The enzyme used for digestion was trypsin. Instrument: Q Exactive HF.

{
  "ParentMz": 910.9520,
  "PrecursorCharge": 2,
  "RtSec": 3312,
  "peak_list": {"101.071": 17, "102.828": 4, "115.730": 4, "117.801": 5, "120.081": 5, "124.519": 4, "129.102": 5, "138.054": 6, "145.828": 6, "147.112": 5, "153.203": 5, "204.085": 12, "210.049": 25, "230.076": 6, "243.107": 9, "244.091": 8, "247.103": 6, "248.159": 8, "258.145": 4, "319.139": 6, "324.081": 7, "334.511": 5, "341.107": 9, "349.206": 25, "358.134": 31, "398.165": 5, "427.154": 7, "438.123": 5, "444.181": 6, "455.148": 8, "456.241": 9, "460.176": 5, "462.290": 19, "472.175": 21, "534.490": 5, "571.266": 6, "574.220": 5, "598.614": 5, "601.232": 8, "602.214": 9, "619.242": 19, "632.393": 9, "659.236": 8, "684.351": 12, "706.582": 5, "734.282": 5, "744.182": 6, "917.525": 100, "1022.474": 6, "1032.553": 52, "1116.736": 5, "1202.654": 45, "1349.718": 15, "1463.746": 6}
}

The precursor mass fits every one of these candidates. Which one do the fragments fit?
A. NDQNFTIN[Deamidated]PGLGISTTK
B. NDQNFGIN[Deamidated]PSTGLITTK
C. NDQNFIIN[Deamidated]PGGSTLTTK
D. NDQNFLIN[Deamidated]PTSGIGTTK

Chosen: B (NDQNFGIN[Deamidated]PSTGLITTK).

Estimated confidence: confident
Fragment annotation:
917.525: y9
1032.553: y10
1202.654: y12
358.134: b3
349.206: y3
472.175: b4
462.290: y4
619.242: b5
101.071: imm. Q
1349.718: y13
341.107: b3-NH3
243.107: QN internal
602.214: b5-NH3
632.393: y6
456.241: PSTGL internal
455.148: b4-NH3
601.232: b5-H2O
659.236: b6-NH3
244.091: DQ internal
248.159: y2
230.076: b2
444.181: a4
319.139: NFG internal
147.112: y1
120.081: imm. F
129.102: y1-H2O